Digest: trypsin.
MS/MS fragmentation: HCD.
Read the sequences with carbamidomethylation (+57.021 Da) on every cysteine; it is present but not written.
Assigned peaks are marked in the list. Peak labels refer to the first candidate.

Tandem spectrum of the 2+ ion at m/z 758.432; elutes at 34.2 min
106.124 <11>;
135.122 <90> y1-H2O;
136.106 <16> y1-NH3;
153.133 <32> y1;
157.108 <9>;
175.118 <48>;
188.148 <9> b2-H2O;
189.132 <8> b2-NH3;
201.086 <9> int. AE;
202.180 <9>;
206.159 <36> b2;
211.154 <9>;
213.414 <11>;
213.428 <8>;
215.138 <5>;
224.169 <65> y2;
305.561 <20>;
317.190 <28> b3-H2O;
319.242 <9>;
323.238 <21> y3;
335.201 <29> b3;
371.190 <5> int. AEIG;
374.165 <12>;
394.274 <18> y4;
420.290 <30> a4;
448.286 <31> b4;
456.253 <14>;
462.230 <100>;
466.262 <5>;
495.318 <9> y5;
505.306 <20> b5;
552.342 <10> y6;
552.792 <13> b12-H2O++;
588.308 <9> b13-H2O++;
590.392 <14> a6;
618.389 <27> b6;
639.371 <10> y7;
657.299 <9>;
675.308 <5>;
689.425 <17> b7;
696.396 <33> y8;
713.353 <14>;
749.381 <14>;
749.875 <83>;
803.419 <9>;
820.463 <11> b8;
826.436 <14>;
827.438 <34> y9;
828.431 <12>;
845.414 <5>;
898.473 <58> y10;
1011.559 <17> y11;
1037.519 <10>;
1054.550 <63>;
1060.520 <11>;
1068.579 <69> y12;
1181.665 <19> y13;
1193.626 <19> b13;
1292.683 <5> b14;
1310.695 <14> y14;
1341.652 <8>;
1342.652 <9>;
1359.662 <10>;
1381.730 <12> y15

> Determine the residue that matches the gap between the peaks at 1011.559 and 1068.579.
The spacing comes out at 57.020. That corresponds to glycine (G), residue mass 57.021.

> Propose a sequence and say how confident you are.
K[+6.0201]AEIGIAMGSGTAVAK[+6.0201], probability 99%

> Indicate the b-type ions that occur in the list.
b2, b3, b4, b5, b6, b7, b8, b13 and b14.